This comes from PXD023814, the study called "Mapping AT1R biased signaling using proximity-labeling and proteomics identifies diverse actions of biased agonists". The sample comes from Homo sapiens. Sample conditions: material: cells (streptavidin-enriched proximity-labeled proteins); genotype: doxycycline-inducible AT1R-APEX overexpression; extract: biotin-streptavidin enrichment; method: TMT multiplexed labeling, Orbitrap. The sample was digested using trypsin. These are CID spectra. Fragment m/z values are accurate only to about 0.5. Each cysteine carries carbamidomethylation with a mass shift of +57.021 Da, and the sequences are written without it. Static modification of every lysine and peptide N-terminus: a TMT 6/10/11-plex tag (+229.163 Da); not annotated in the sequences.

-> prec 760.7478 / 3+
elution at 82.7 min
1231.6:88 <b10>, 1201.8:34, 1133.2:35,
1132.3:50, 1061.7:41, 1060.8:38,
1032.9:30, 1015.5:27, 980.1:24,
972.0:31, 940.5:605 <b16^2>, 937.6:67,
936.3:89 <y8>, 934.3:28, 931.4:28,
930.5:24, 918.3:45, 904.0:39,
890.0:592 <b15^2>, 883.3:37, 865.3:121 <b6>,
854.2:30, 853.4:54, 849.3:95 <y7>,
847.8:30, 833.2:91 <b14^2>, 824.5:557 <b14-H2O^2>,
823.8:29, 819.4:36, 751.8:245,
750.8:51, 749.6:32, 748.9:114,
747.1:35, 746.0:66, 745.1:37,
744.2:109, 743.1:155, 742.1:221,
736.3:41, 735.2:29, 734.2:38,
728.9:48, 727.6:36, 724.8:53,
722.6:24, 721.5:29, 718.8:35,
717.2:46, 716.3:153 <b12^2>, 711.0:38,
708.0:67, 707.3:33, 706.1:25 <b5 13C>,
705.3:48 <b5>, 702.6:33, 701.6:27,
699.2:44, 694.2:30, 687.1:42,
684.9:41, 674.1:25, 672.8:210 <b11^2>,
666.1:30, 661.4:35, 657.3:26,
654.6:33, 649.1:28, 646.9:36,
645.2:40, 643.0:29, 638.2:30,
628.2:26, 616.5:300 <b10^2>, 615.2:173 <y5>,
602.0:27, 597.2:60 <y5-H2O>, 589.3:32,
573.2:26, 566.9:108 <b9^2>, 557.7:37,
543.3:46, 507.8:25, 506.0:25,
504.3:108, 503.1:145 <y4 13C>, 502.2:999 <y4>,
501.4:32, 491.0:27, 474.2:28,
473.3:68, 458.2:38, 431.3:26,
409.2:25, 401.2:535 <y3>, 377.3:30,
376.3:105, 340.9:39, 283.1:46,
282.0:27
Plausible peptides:
1. LFGASCPVAVLSSFLTPER | 99%
PTMs: only the fixed ones
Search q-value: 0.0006
Organism: Homo sapiens
Order not fixed by the main ion series: L1-S5, P7-A9, S13-F14, P17-R19